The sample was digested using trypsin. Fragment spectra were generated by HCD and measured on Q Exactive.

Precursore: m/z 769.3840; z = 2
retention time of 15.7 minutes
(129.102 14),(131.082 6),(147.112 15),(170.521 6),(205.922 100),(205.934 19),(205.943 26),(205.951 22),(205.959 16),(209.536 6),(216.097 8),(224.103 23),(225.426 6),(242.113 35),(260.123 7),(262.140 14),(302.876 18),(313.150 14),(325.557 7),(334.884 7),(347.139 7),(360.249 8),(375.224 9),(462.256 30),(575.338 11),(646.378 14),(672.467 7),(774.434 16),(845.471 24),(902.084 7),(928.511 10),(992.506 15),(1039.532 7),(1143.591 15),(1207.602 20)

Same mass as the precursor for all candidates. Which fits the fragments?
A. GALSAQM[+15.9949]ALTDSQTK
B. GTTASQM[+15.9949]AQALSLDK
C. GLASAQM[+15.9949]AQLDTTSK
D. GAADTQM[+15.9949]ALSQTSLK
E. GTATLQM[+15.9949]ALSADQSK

B (GTTASQM[+15.9949]AQALSLDK). Looking at matched b and y ions, we get 1 for A, 11 for B, 1 for C, 1 for D and 2 for E.

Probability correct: 99%
Annotation: 147.112 -> y1; 262.140 -> y2; 375.224 -> y3; 462.256 -> y4; 575.338 -> y5; 646.378 -> y6; 774.434 -> y7; 845.471 -> y8; 992.506 -> y9; 1207.602 -> y11; 260.123 -> b3; 129.102 -> y1-H2O; 928.511 -> y9-CH4SO; 1143.591 -> y11-CH4SO; 242.113 -> b3-H2O; 313.150 -> b4-H2O; 131.082 -> a2; 216.097 -> int SQ; 347.139 -> int QM[+15.9949]A